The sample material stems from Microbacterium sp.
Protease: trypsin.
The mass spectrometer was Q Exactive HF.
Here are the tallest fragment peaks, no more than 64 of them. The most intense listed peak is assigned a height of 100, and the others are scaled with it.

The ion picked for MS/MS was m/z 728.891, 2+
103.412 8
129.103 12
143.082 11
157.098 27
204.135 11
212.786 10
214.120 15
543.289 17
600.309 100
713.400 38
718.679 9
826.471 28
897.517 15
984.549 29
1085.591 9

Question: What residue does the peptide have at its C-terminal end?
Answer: Lysine, K.

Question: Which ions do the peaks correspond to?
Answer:
- 204.135: y2
- 543.289: y6
- 600.309: y7
- 713.400: y8
- 826.471: y9
- 897.517: y10
- 984.549: y11
- 1085.591: y12
- 157.098: b2
- 129.103: a2

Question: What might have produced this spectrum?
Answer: VGAGSTSALIGPNGAGK - 99%

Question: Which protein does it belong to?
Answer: ABC-F family ATP-binding cassette domain-containing protein (F6W70_14250, A0AAD3X1K7, Microbacterium maritypicum), residues 27 to 43 (shared; other genes: 1).

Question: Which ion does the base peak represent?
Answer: At m/z 600.309 the ion is y7, which denotes the last 7 residues (GPNGAGK), charge 1+.

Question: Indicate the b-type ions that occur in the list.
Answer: b2.

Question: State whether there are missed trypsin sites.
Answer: The peptide contains none.